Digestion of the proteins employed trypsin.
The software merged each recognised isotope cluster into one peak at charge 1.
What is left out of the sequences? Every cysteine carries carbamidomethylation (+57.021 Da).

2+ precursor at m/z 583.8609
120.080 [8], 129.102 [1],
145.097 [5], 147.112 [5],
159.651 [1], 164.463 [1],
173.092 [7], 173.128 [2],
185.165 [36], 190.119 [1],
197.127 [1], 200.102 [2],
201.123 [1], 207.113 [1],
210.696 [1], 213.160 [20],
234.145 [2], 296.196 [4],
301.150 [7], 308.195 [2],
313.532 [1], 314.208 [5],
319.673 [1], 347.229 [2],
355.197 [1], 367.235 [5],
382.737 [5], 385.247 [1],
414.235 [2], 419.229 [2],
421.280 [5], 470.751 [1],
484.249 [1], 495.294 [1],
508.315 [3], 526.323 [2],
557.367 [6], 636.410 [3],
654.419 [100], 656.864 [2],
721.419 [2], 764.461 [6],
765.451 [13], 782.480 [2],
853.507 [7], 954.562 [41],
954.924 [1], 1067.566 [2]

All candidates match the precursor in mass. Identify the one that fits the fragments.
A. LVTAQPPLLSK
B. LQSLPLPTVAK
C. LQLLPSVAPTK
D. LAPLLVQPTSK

A; LVTAQPPLLSK. Matched b and y ions stand at 11 for A, 1 for B, 1 for C and 2 for D.

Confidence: 99%
What each peak is:
129.102	y(1)-H2O
145.097	TA-CO internal
147.112	y(1)
173.092	TA internal
173.128	VT-CO internal
185.165	a(2)
200.102	AQ internal
201.123	VT internal
213.160	b(2)
234.145	y(2)
296.196	b(3)-H2O
301.150	TAQ internal
308.195	PPL internal
314.208	b(3)
347.229	y(3)
367.235	b(4)-H2O
382.737	y(7)-H2O²⁺
385.247	b(4)
421.280	PPLL internal
495.294	b(5)-H2O
508.315	PPLLS internal
557.367	y(5)
636.410	y(6)-H2O
654.419	y(6)
764.461	y(7)-H2O
765.451	y(7)-NH3
782.480	y(7)
853.507	y(8)
954.562	y(9)